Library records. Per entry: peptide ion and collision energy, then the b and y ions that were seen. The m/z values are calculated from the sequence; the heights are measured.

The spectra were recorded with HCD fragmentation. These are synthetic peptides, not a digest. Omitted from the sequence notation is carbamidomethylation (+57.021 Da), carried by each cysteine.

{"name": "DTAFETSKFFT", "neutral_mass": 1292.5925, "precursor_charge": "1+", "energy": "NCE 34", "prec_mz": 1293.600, "peakList": {"217.082": [18, "b2"], "288.119": [100, "b3"], "414.202": [5, "y3"], "435.187": [75, "b4"], "542.297": [52, "y4"], "564.230": [64, "b5"], "665.278": [43, "b6"], "730.377": [18, "y6"], "752.310": [12, "b7"], "859.420": [7, "y7"], "880.405": [11, "b8"], "1006.488": [4, "y8"], "1027.473": [82, "b9"], "1174.542": [18, "b10"], "1178.573": [2, "y10"]}}

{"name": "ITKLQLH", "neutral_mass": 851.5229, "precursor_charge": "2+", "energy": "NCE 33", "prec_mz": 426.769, "peakList": {"156.077": [100, "y1"], "215.139": [3, "b2"], "269.161": [10, "y2"], "319.703": [4, "y5^2+"], "370.227": [6, "y6^2+"], "397.219": [4, "y3"], "510.303": [12, "y4"], "584.377": [4, "b5"], "638.398": [9, "y5"], "739.446": [8, "y6"]}}

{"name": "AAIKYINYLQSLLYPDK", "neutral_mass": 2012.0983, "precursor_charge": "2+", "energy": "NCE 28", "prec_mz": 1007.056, "peakList": {"147.113": [7, "y1"], "256.166": [9, "b3"], "262.140": [6, "y2"], "359.193": [100, "y3"], "384.261": [12, "b4"], "522.256": [40, "y4"], "525.803": [1, "b9^2+"], "547.324": [30, "b5"], "589.832": [3, "b10^2+"], "633.348": [6, "b11^2+"], "635.340": [12, "y5"], "660.408": [21, "b6"], "748.424": [4, "y6"], "774.451": [6, "b7"], "815.430": [1, "y13^2+"], "835.456": [12, "y7"], "879.477": [24, "y14^2+"], "936.019": [7, "y15^2+"], "937.514": [7, "b8"], "963.515": [10, "y8"], "1050.598": [6, "b9"], "1076.599": [16, "y9"], "1178.657": [4, "b10"], "1239.662": [12, "y10"], "1265.689": [3, "b11"], "1353.705": [28, "y11"], "1378.773": [6, "b12"], "1466.789": [22, "y12"], "1491.857": [10, "b13"], "1629.852": [28, "y13"], "1654.920": [12, "b14"], "1757.947": [4, "y14"]}}

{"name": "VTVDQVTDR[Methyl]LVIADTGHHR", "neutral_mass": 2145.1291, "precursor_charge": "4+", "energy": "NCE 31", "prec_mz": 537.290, "peakList": {"175.119": [21, "y1"], "201.123": [70, "b2"], "225.122": [6, "y3^2+"], "304.157": [29, "y5^2+"], "312.178": [8, "y2"], "397.189": [5, "y7^2+"], "415.219": [6, "b4"], "449.237": [6, "y3"], "453.731": [15, "y8^2+"], "502.271": [8, "y13^3+"], "503.265": [5, "y9^2+"], "506.258": [17, "y4"], "514.772": [5, "b9^2+"], "535.294": [8, "y14^3+"], "577.980": [18, "y15^3+"], "607.306": [41, "y5"], "616.322": [46, "y16^3+"], "644.865": [14, "y11^2+"], "649.345": [45, "y17^3+"], "683.027": [15, "y18^3+"], "702.379": [14, "y12^2+"], "722.333": [34, "y6"], "752.903": [71, "y13^2+"], "793.370": [54, "y7"], "802.437": [61, "y14^2+"], "866.466": [28, "y15^2+"], "906.454": [49, "y8"], "923.980": [100, "y16^2+"]}}

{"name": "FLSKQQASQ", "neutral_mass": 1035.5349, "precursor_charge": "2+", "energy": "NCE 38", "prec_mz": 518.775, "peakList": {"147.076": [100, "y1"], "234.108": [65, "y2"], "261.160": [35, "b2"], "476.287": [10, "b4"], "604.345": [16, "b5"], "689.358": [14, "y6"], "732.404": [10, "b6"], "776.390": [55, "y7"]}}

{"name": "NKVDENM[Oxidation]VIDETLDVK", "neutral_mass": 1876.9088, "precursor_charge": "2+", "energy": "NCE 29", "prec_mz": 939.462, "peakList": {"147.113": [36, "y1"], "243.145": [84, "b2"], "246.181": [100, "y2"], "342.214": [74, "b3"], "361.208": [30, "y3"], "457.241": [38, "b4"], "474.292": [11, "y4"], "575.340": [23, "y5"], "586.283": [13, "b5"], "702.819": [8, "b12^2+"], "704.383": [28, "y6"], "816.875": [42, "b14^2+"], "819.409": [46, "y7"], "847.361": [12, "b7"], "882.440": [29, "y15^2+"], "932.494": [36, "y8"], "946.430": [14, "b8"], "1031.562": [25, "y9"], "1059.514": [34, "b9"], "1174.541": [13, "b10"], "1178.597": [12, "y10"], "1292.640": [12, "y11"], "1303.583": [9, "b11"], "1421.683": [13, "y12"], "1517.715": [10, "b13"], "1536.710": [50, "y13"], "1632.742": [44, "b14"], "1635.778": [26, "y14"]}}

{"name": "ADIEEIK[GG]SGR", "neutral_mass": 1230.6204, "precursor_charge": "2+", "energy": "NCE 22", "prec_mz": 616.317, "peakList": {"175.119": [9, "y1"], "187.071": [10, "b2"], "232.140": [19, "y2"], "300.155": [32, "b3"], "319.172": [65, "y3"], "429.198": [37, "b4"], "466.743": [22, "y7^2+"], "523.285": [91, "y8^2+"], "558.241": [60, "b5"], "561.310": [100, "y4"], "580.799": [20, "y9^2+"], "671.325": [42, "b6"], "674.394": [72, "y5"], "803.437": [86, "y6"], "913.463": [35, "b7"], "932.480": [91, "y7"], "1000.495": [16, "b8"], "1045.564": [9, "y8"]}}

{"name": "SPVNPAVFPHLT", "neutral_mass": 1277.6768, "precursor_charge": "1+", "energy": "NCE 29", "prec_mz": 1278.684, "peakList": {"185.092": [3, "b2"], "284.160": [7, "b3"], "370.208": [48, "y3"], "398.203": [44, "b4"], "467.261": [98, "y4"], "566.293": [31, "b6"], "614.330": [88, "y5"], "665.362": [67, "b7"], "713.398": [22, "y6"], "784.435": [20, "y7"], "812.430": [100, "b8"], "881.488": [54, "y8"], "909.483": [8, "b9"], "995.531": [24, "y9"], "1046.542": [35, "b10"], "1094.599": [6, "y10"], "1159.626": [63, "b11"]}}

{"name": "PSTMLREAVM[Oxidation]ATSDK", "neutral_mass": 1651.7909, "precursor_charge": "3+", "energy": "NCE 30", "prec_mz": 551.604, "peakList": {"147.113": [22, "y1"], "185.092": [18, "b2"], "262.140": [7, "y2"], "349.172": [7, "y3"], "443.726": [6, "b8^2+"], "450.219": [3, "y4"], "493.260": [2, "b9^2+"], "521.257": [8, "y5"], "530.264": [28, "b5"], "562.274": [2, "y10^2+"], "566.778": [6, "b10^2+"], "602.297": [2, "b11^2+"], "618.816": [10, "y11^2+"], "652.820": [3, "b12^2+"], "668.292": [8, "y6"], "684.336": [25, "y12^2+"], "734.860": [54, "y13^2+"], "778.376": [100, "y14^2+"], "886.445": [3, "b8"]}}

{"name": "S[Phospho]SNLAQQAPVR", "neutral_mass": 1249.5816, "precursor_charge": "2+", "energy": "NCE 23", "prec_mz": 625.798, "peakList": {"175.119": [11, "y1"], "255.038": [3, "b2"], "369.081": [25, "b3"], "371.240": [62, "y3"], "441.761": [4, "y8^2+"], "442.277": [49, "y4"], "482.165": [25, "b4"], "498.783": [11, "y9^2+"], "553.202": [19, "b5"], "570.336": [44, "y5"], "681.260": [5, "b6"], "698.394": [78, "y6"], "769.432": [100, "y7"], "809.319": [11, "b7"], "880.356": [13, "b8"], "882.516": [43, "y8"]}}

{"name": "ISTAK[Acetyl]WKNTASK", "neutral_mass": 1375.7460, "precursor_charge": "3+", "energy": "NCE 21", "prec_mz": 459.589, "peakList": {"147.113": [1, "y1"], "201.123": [9, "b2"], "502.780": [3, "y8^2+"], "538.298": [5, "y9^2+"], "588.822": [53, "y10^2+"], "632.338": [100, "y11^2+"], "648.367": [1, "y6"], "834.447": [1, "y7"]}}

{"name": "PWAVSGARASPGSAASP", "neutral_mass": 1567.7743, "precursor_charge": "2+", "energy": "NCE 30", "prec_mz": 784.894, "peakList": {"116.071": [56, "y1"], "203.103": [82, "y2"], "284.139": [97, "b2"], "355.176": [100, "b3"], "454.245": [30, "b4"], "541.277": [13, "b5"], "569.294": [4, "b12^2+"], "586.283": [16, "y7"], "612.810": [22, "b13^2+"], "648.328": [52, "b14^2+"], "669.336": [4, "b7"], "683.847": [65, "b15^2+"], "727.363": [45, "b16^2+"], "736.368": [6, "y16^2+"], "825.437": [7, "b8"], "896.474": [7, "b9"], "971.490": [3, "y11"], "983.506": [40, "b10"], "1028.512": [15, "y12"], "1115.544": [31, "y13"], "1214.612": [19, "y14"], "1224.612": [6, "b13"], "1285.650": [38, "y15"], "1295.649": [12, "b14"], "1366.686": [35, "b15"], "1453.718": [11, "b16"], "1471.729": [7, "y16"]}}